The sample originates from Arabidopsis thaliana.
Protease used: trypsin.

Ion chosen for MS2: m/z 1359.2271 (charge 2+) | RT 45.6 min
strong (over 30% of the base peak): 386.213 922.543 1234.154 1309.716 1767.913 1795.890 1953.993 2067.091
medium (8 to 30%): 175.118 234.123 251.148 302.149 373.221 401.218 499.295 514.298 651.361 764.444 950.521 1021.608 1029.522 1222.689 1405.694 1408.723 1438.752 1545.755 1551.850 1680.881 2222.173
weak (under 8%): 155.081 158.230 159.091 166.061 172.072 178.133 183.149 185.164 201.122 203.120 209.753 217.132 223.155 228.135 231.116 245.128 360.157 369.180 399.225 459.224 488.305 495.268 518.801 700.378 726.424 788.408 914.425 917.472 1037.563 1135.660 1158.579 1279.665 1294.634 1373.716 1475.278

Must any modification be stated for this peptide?
No, nothing to report.

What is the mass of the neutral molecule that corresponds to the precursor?
It is 2716.440 Da, since (m/z − 1.00728) × 2 gives that value.

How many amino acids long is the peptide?
24 residues in total.

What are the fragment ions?
159.091,imm(W)
175.118,y1
217.132,internal PF-CO
223.155,a2
228.135,internal NL
245.128,internal PF
251.148,b2
302.149,internal PFG
386.213,y3
401.218,internal PFGV
495.268,b4
499.295,y4
514.298,internal PFGVL
651.361,b6
700.378,internal PFGVLW
726.424,y6
764.444,b7
922.543,y8
950.521,b8
1021.608,y9
1037.563,b9
1135.660,y10
1222.689,y11
1234.154,y22^2
1279.665,b11
1309.716,y12
1408.723,b12
1438.752,y13
1551.850,y14
1680.881,y15
1767.913,y16
1795.890,b16
1953.993,y17
2067.091,y18

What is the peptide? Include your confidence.
LHPFGVLWSELESSNVPVNLLPNR
Confidence in the match: 99%
Other contenders: n/a

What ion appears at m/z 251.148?
The ion at m/z 251.148 is b2, corresponding to the first 2 residues (LH), charge 1+.